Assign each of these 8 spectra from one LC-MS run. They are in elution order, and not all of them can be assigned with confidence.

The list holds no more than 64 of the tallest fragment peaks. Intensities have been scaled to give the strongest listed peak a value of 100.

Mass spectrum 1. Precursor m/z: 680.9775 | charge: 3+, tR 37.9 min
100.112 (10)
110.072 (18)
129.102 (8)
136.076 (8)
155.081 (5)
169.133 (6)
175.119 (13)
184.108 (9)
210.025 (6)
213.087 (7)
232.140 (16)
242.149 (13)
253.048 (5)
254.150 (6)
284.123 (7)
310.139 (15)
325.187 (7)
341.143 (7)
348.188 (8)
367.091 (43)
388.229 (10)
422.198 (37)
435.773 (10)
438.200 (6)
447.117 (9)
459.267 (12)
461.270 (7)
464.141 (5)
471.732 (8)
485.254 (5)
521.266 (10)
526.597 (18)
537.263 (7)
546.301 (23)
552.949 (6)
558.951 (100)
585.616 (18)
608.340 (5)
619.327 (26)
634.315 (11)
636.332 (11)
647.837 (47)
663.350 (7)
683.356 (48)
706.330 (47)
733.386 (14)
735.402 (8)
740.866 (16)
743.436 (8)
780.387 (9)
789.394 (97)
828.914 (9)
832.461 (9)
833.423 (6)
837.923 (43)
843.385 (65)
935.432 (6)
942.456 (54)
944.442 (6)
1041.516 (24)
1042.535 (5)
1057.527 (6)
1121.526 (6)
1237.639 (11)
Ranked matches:
#1 TC[Trioxidation]NPPDAGPVVVHC[Carbamidomethyl]SAGVGR - highly likely, 90%
Elemental formula: C82H133N27O30S2
Calculated monoisotopic mass: 2039.9153 Da
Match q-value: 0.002
Annotation:
100.112 (10) ?
110.072 (18) immonium H
129.102 (8) ?
136.076 (8) ?
155.081 (5) internal GP
169.133 (6) ?
175.119 (13) y1
184.108 (9) ?
210.025 (6) ?
213.087 (7) internal PD
232.140 (16) y2
242.149 (13) ?
253.048 (5) b2
254.150 (6) internal GPV
284.123 (7) internal PDA
310.139 (15) internal PPD
325.187 (7) internal AGPV
341.143 (7) internal PDAG
348.188 (8) ?
367.091 (43) b3
388.229 (10) y4
422.198 (37) y8 2+
435.773 (10) ?
438.200 (6) internal PPDAG
447.117 (9) b4-NH3
459.267 (12) y5
461.270 (7) ?
464.141 (5) b4
471.732 (8) y9 2+
485.254 (5) ?
521.266 (10) y10 2+
526.597 (18) ?
537.263 (7) internal PDAGPV
546.301 (23) y6
552.949 (6) ?
558.951 (100) y17 3+
585.616 (18) ?
608.340 (5) ?
619.327 (26) y12 2+
634.315 (11) ?
636.332 (11) ?
647.837 (47) y13 2+
663.350 (7) ?
683.356 (48) y14 2+
706.330 (47) y7
733.386 (14) ?
735.402 (8) ?
740.866 (16) y15 2+
743.436 (8) ?
780.387 (9) y16-H2O 2+
789.394 (97) y16 2+
828.914 (9) y17-H2O 2+
832.461 (9) ?
833.423 (6) ?
837.923 (43) y17 2+
843.385 (65) y8
935.432 (6) ?
942.456 (54) y9
944.442 (6) ?
1041.516 (24) y10
1042.535 (5) ?
1057.527 (6) ?
1121.526 (6) ?
1237.639 (11) y12

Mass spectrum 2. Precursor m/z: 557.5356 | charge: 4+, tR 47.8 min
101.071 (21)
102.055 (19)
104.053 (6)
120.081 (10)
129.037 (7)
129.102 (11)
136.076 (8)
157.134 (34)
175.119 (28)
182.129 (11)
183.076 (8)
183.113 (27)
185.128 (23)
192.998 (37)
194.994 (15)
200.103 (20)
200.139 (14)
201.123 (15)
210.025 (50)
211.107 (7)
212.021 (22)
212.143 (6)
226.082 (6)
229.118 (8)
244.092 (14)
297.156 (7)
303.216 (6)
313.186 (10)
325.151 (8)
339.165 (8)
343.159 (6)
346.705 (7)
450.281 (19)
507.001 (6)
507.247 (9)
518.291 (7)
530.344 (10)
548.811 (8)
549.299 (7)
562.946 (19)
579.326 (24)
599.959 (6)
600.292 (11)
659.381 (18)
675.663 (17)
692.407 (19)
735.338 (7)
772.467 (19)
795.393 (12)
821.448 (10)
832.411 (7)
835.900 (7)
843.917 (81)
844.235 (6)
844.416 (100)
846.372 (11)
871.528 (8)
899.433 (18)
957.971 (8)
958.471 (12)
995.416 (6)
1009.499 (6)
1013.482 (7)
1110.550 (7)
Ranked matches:
#1 LAQVEPGEH[Carbamidomethyl]VTGMELEFKR - about even, 55%
#2 LAQVEPGE[Carbamidomethyl]HVTGMELEFKR - less likely, 15%
The fragments leave the site open.
Annotation, assuming the first:
101.071 (21) immonium Q
102.055 (19) immonium E
104.053 (6) immonium M
120.081 (10) immonium F
129.037 (7) ?
129.102 (11) ?
136.076 (8) ?
157.134 (34) a2
175.119 (28) y1
182.129 (11) ?
183.076 (8) ?
183.113 (27) ?
185.128 (23) b2
192.998 (37) ?
194.994 (15) ?
200.103 (20) ?
200.139 (14) ?
201.123 (15) ?
210.025 (50) ?
211.107 (7) ?
212.021 (22) ?
212.143 (6) ?
226.082 (6) ?
229.118 (8) ?
244.092 (14) ?
297.156 (7) ?
303.216 (6) y2
313.186 (10) b3
325.151 (8) ?
339.165 (8) ?
343.159 (6) ?
346.705 (7) y5 2+
450.281 (19) y3
507.001 (6) ?
507.247 (9) ?
518.291 (7) ?
530.344 (10) ?
548.811 (8) ?
549.299 (7) ?
562.946 (19) y14 3+
579.326 (24) y4
599.959 (6) ?
600.292 (11) ?
659.381 (18) ?
675.663 (17) ?
692.407 (19) y5
735.338 (7) ?
772.467 (19) ?
795.393 (12) y13 2+
821.448 (10) y6
832.411 (7) ?
835.900 (7) ?
843.917 (81) y14 2+
844.235 (6) ?
844.416 (100) y14 2+ iso1
846.372 (11) ?
871.528 (8) ?
899.433 (18) y15-H2O 2+
957.971 (8) y16 2+
958.471 (12) y16 2+ iso1
995.416 (6) ?
1009.499 (6) y8
1013.482 (7) y17-NH3 2+
1110.550 (7) y9

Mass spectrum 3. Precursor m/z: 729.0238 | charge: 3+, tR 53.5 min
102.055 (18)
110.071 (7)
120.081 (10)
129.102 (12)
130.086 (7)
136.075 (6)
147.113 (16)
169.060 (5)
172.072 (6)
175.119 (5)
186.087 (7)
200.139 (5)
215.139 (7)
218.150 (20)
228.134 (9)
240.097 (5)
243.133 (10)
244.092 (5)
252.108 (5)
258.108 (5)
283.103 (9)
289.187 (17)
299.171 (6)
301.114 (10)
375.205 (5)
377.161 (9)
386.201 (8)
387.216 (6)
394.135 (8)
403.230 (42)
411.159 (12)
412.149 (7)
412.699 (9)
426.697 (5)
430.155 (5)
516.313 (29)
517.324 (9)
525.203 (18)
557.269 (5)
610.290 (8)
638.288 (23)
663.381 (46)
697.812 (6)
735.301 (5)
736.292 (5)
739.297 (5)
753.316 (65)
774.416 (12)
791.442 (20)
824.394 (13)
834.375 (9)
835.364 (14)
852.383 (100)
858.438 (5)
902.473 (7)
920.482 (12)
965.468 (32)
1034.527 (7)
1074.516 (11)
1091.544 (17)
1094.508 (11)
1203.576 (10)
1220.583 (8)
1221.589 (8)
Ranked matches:
#1 LGEHNSDVLEGNEQFINAAK - more likely than not, 75%
Annotation:
102.055 (18) immonium E
110.071 (7) immonium H
120.081 (10) immonium F
129.102 (12) y1-H2O
130.086 (7) y1-NH3
136.075 (6) ?
147.113 (16) y1
169.060 (5) ?
172.072 (6) internal GN
175.119 (5) ?
186.087 (7) internal NA
200.139 (5) y2-H2O
215.139 (7) internal LE-CO
218.150 (20) y2
228.134 (9) internal IN
240.097 (5) internal EQ-H2O
243.133 (10) internal LE
244.092 (5) internal NE
252.108 (5) internal HN
258.108 (5) internal EQ
283.103 (9) internal EGN-H2O
289.187 (17) y3
299.171 (6) internal INA
301.114 (10) internal EGN
375.205 (5) internal FIN
377.161 (9) b7 2+
386.201 (8) y4-NH3
387.216 (6) ?
394.135 (8) ?
403.230 (42) y4
411.159 (12) ?
412.149 (7) ?
412.699 (9) ?
426.697 (5) b8 2+
430.155 (5) internal EGNE
516.313 (29) y5
517.324 (9) ?
525.203 (18) ?
557.269 (5) ?
610.290 (8) a6
638.288 (23) b6
663.381 (46) y6
697.812 (6) b13 2+
735.301 (5) b7-H2O
736.292 (5) b7-NH3
739.297 (5) ?
753.316 (65) b7
774.416 (12) y7-NH3
791.442 (20) y7
824.394 (13) a8
834.375 (9) b8-H2O
835.364 (14) ?
852.383 (100) b8
858.438 (5) ?
902.473 (7) y8-H2O
920.482 (12) y8
965.468 (32) b9
1034.527 (7) y9
1074.516 (11) y10-NH3
1091.544 (17) y10
1094.508 (11) b10
1203.576 (10) ?
1220.583 (8) y11
1221.589 (8) y11 iso1

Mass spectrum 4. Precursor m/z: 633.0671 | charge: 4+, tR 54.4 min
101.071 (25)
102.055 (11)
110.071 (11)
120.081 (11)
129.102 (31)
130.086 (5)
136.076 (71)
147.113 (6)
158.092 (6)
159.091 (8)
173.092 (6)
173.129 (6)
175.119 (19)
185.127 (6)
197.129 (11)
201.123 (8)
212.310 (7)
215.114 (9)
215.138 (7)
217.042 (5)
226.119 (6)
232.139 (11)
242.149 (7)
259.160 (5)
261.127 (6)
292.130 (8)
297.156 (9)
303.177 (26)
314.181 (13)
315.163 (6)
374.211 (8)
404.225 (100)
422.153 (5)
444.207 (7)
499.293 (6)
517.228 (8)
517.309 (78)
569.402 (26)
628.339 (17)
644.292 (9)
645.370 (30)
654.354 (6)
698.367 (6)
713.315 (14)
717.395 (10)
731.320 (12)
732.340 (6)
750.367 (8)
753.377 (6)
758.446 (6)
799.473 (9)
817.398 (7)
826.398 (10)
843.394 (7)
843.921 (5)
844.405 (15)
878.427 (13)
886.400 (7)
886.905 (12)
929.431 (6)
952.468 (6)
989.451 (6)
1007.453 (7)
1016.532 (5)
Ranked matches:
#1 [Formyl]-SKAEAESLYQSKYEELQITAGR - highly likely, 90%
Elemental formula: C109H173N29O40
Calculated monoisotopic mass: 2528.2395 Da
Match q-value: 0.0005
Annotation:
101.071 (25) immonium Q
102.055 (11) immonium E
110.071 (11) ?
120.081 (11) ?
129.102 (31) ?
130.086 (5) ?
136.076 (71) immonium Y
147.113 (6) ?
158.092 (6) y1-NH3
159.091 (8) ?
173.092 (6) internal TA
173.129 (6) internal SL-CO
175.119 (19) y1
185.127 (6) ?
197.129 (11) internal IT-H2O
201.123 (8) internal SL
212.310 (7) ?
215.114 (9) y2-NH3
215.138 (7) internal IT
217.042 (5) ?
226.119 (6) b2-H2O
232.139 (11) y2
242.149 (7) internal LQ
259.160 (5) y5 2+
261.127 (6) ?
292.130 (8) internal YQ
297.156 (9) b3-H2O
303.177 (26) y3
314.181 (13) y6-H2O 2+
315.163 (6) b3
374.211 (8) ?
404.225 (100) y4
422.153 (5) internal YEE
444.207 (7) b4
499.293 (6) y5-H2O
517.228 (8) ?
517.309 (78) y5
569.402 (26) ?
628.339 (17) y6-NH3
644.292 (9) b6
645.370 (30) y6
654.354 (6) y11 2+
698.367 (6) ?
713.315 (14) b7-H2O
717.395 (10) ?
731.320 (12) b7
732.340 (6) ?
750.367 (8) ?
753.377 (6) y13-NH3 2+
758.446 (6) y7
799.473 (9) ?
817.398 (7) ?
826.398 (10) b8-H2O
843.394 (7) ?
843.921 (5) ?
844.405 (15) b8
878.427 (13) ?
886.400 (7) b15 2+
886.905 (12) b15 2+ iso1
929.431 (6) ?
952.468 (6) ?
989.451 (6) b9-H2O
1007.453 (7) b9
1016.532 (5) y9

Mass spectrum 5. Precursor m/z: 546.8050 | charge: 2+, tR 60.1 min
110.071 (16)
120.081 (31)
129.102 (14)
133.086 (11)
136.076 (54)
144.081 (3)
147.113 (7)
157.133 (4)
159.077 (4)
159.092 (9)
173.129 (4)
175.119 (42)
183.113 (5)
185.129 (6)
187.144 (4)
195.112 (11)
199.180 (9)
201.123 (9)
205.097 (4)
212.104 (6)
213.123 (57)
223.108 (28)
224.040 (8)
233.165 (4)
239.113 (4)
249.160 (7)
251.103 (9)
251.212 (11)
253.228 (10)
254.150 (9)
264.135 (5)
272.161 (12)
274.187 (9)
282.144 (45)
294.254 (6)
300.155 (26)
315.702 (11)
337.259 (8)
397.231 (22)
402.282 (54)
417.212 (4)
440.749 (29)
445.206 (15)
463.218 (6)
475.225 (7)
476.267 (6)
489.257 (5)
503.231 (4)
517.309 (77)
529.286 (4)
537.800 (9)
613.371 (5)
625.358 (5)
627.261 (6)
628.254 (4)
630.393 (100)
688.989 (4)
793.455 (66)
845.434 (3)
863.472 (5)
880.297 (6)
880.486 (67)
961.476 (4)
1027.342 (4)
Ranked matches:
#1 [Formyl]-LASYLDKVR - highly likely, 90%
Elemental formula: C49H81N13O15
Calculated monoisotopic mass: 1091.5975 Da
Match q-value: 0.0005
Annotation:
110.071 (16) ?
120.081 (31) ?
129.102 (14) ?
133.086 (11) ?
136.076 (54) immonium Y
144.081 (3) ?
147.113 (7) ?
157.133 (4) ?
159.077 (4) internal AS
159.092 (9) ?
173.129 (4) ?
175.119 (42) y1
183.113 (5) ?
185.129 (6) a2
187.144 (4) ?
195.112 (11) b2-H2O
199.180 (9) ?
201.123 (9) ?
205.097 (4) ?
212.104 (6) ?
213.123 (57) b2
223.108 (28) internal SY-CO
224.040 (8) ?
233.165 (4) ?
239.113 (4) ?
249.160 (7) ?
251.103 (9) internal SY
251.212 (11) ?
253.228 (10) ?
254.150 (9) ?
264.135 (5) ?
272.161 (12) a3
274.187 (9) y2
282.144 (45) b3-H2O
294.254 (6) ?
300.155 (26) b3
315.702 (11) y5 2+
337.259 (8) ?
397.231 (22) y6 2+
402.282 (54) y3
417.212 (4) ?
440.749 (29) y7 2+
445.206 (15) b4-H2O
463.218 (6) b4
475.225 (7) ?
476.267 (6) y8 2+
489.257 (5) ?
503.231 (4) ?
517.309 (77) y4
529.286 (4) ?
537.800 (9) precursor-H2O 2+
613.371 (5) y5-NH3
625.358 (5) ?
627.261 (6) ?
628.254 (4) ?
630.393 (100) y5
688.989 (4) ?
793.455 (66) y6
845.434 (3) ?
863.472 (5) ?
880.297 (6) ?
880.486 (67) y7
961.476 (4) ?
1027.342 (4) ?

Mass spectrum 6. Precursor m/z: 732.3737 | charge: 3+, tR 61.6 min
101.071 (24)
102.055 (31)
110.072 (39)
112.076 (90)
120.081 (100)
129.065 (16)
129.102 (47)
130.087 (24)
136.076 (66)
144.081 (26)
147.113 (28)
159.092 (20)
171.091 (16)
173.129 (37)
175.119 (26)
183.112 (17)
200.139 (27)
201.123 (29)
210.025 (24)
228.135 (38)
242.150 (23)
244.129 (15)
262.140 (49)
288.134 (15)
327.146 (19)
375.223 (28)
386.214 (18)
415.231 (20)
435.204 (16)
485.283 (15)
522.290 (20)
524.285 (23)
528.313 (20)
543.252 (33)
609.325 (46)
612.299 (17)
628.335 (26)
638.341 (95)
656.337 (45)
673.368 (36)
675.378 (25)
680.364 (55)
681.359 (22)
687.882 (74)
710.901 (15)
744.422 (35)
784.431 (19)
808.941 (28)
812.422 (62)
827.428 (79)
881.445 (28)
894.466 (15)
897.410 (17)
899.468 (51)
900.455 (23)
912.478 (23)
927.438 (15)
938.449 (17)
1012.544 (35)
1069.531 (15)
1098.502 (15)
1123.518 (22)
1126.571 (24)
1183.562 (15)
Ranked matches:
#1 EREQIK[Formyl]SLNNQFASFIDK - highly likely, 90%
Elemental formula: C96H151N27O32
Calculated monoisotopic mass: 2194.1018 Da
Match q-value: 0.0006
Annotation:
101.071 (24) immonium Q
102.055 (31) a1
110.072 (39) ?
112.076 (90) ?
120.081 (100) immonium F
129.065 (16) ?
129.102 (47) y1-H2O
130.087 (24) y1-NH3
136.076 (66) ?
144.081 (26) ?
147.113 (28) y1
159.092 (20) ?
171.091 (16) ?
173.129 (37) internal SL-CO
175.119 (26) ?
183.112 (17) internal SL-H2O
200.139 (27) internal LN-CO
201.123 (29) internal SL
210.025 (24) ?
228.135 (38) internal LN
242.150 (23) internal QI
244.129 (15) y2-H2O
262.140 (49) y2
288.134 (15) ?
327.146 (19) ?
375.223 (28) y3
386.214 (18) ?
415.231 (20) ?
435.204 (16) ?
485.283 (15) ?
522.290 (20) y4
524.285 (23) ?
528.313 (20) ?
543.252 (33) b4
609.325 (46) y5
612.299 (17) b10-NH3 2+
628.335 (26) ?
638.341 (95) ?
656.337 (45) b5
673.368 (36) ?
675.378 (25) ?
680.364 (55) y6
681.359 (22) ?
687.882 (74) ?
710.901 (15) ?
744.422 (35) ?
784.431 (19) a6
808.941 (28) ?
812.422 (62) b6
827.428 (79) y7
881.445 (28) b7-H2O
894.466 (15) ?
897.410 (17) ?
899.468 (51) b7
900.455 (23) ?
912.478 (23) ?
927.438 (15) ?
938.449 (17) y8-NH3
1012.544 (35) b8
1069.531 (15) y9
1098.502 (15) ?
1123.518 (22) ?
1126.571 (24) b9
1183.562 (15) y10

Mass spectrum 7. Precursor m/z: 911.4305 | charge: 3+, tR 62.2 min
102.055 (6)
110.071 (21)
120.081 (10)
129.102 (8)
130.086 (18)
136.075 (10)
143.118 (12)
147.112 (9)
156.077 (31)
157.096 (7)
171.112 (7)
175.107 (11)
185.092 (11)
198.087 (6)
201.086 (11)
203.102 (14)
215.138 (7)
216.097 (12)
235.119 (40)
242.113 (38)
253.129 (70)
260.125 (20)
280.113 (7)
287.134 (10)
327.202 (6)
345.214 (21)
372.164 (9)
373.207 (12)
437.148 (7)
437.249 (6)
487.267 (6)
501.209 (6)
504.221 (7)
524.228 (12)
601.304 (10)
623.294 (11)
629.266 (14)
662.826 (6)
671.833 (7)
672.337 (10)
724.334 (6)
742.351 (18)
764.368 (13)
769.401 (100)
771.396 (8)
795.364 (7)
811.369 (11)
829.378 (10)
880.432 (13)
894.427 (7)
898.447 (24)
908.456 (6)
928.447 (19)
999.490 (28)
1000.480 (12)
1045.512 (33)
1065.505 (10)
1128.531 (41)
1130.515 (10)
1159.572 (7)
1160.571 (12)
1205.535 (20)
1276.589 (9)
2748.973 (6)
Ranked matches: unidentified

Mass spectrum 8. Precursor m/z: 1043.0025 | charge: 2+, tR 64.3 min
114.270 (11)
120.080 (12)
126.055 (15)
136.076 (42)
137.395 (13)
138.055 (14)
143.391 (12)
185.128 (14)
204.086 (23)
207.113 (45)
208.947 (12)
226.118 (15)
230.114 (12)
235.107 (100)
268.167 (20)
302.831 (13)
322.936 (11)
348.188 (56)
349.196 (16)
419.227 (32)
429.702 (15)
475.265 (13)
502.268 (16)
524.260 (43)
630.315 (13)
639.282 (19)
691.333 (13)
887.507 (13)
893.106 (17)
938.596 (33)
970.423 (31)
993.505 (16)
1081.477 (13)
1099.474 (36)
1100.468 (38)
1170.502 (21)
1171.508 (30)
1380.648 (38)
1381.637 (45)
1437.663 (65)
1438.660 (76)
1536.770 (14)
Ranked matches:
#1 AYIATQGPLAETTEDFW[Oxidation]R - more likely than not, 70%
Annotation:
114.270 (11) ?
120.080 (12) immonium F
126.055 (15) ?
136.076 (42) immonium Y
137.395 (13) ?
138.055 (14) ?
143.391 (12) ?
185.128 (14) internal IA
204.086 (23) ?
207.113 (45) a2
208.947 (12) ?
226.118 (15) ?
230.114 (12) internal TQ
235.107 (100) b2
268.167 (20) internal GPL
302.831 (13) ?
322.936 (11) ?
348.188 (56) b3
349.196 (16) ?
419.227 (32) b4
429.702 (15) ?
475.265 (13) ?
502.268 (16) b5-H2O
524.260 (43) y3
630.315 (13) b6-H2O
639.282 (19) y4
691.333 (13) ?
887.507 (13) ?
893.106 (17) ?
938.596 (33) ?
970.423 (31) y7
993.505 (16) ?
1081.477 (13) ?
1099.474 (36) y8
1100.468 (38) y8 iso1
1170.502 (21) y9
1171.508 (30) y9 iso1
1380.648 (38) y11
1381.637 (45) ?
1437.663 (65) y12
1438.660 (76) y12 iso1
1536.770 (14) ?

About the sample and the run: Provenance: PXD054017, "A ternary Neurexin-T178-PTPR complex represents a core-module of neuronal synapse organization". The study covers Mus musculus and Rattus norvegicus. Peptides were generated by digestion with trypsin.